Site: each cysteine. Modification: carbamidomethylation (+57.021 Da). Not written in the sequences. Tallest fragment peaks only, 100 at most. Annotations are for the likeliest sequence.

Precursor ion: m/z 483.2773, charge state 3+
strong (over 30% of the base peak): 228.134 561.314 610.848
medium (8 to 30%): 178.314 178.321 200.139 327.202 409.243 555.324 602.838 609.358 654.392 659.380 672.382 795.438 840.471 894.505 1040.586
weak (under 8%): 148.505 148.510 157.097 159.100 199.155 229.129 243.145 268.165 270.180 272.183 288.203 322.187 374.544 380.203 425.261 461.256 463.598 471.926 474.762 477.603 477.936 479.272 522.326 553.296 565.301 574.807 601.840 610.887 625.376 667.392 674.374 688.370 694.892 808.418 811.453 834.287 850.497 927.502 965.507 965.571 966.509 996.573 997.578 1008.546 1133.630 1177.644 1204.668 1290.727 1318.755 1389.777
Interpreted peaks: y2 +IR = 288.20, y3 +H = 425.26, y5 +SL = 625.38, y6 +W = 811.45, y9 2+ +PNV = 561.31, y9 3+ = 374.54, y10 2+ +V = 610.85, y11 2+ +I = 667.39, z1 +R = 159.10, z2 +I = 272.18, z3 +H = 409.24, z4 +L = 522.33, z5 +S = 609.36, z6 +W = 795.44, z7 +V = 894.51, z8 +N = 1008.55, z10 +VP = 1204.67, z10 2+ = 602.84, z11 2+ +I = 659.38, b2 +NI = 228.13, b3 +V = 327.20, c5 = 555.32, c6 +V = 654.39, c7 +W = 840.47, c8 +S = 927.50, c9 +L = 1040.59, c10 +H = 1177.64, c11 +I = 1290.73, y10-H2O 2+ = 601.84, z11+H = 1318.76, a2 = 200.14, precursor-NH3 3+ = 477.60, precursor-NH3 3+ isotope = 477.94
Likeliest peptide: NIVPNVWSLHIR, 99%
Modifications: none | Elemental formula: C67H106N20O16 | Theoretical neutral mass: 1446.8096 Da | Precursor mass error: +0.3 ppm | Intensity explained: 79% | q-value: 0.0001 | Measured neutral mass: 1446.810 Da | Order not fixed by the main ion series: none

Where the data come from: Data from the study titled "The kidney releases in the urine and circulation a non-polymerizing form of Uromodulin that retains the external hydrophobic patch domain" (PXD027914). Experimental condition: organism: Homo sapiens; method: Orbitrap Fusion Lumos, trypsin digest, EThcD. enzyme=trypsin. Tandem mass spectra were obtained by EThcD.